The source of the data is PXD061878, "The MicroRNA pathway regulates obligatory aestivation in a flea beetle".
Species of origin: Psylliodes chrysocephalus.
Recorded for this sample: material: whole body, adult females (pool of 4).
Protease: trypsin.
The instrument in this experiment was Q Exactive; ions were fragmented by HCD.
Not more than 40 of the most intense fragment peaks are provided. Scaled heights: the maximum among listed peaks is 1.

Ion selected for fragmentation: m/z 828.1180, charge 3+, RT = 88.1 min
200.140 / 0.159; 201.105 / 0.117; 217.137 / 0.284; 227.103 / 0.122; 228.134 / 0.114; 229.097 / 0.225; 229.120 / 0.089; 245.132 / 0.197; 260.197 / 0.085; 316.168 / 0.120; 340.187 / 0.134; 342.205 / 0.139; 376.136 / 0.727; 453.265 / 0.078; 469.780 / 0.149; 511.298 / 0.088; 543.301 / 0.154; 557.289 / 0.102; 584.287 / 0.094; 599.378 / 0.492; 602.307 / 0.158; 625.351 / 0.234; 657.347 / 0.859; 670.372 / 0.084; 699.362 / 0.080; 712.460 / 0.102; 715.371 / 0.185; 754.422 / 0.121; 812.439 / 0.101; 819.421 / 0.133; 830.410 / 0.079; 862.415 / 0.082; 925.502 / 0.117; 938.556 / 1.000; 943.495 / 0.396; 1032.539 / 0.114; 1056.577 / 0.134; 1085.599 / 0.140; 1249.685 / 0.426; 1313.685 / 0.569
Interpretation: IMAAGSAIIDLLPMM[Oxidation]PEIPEIIK
P(correct): 95%
Modified residues: oxidation on M15; Monoisotopic mass: 2481.3297 Da; Matched intensity: 82%; Bond coverage: 12 of 22; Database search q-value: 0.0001; Source protein: Uncharacterized protein (PSYICH_LOCUS10994, A0A9P0D3R4); Protein's organism: Psylliodes chrysocephalus
Peak labels:
260.197 y2
599.378 y5
712.460 y6
938.556 y8
469.780 y8++
1085.599 y9
543.301 y9++
1313.685 y11
657.347 y11++
245.132 b2
316.168 b3
602.307 b7
715.371 b8
943.495 b10
1056.577 b11
511.298 y9-CH4SO++
1249.685 y11-CH4SO
625.351 y11-CH4SO++
819.421 y14-NH3++
584.287 b7-H2O
217.137 a2
227.103 int PE
229.120 int ID
340.187 int PEI
342.205 int IID
376.136 int PMM[Oxidation]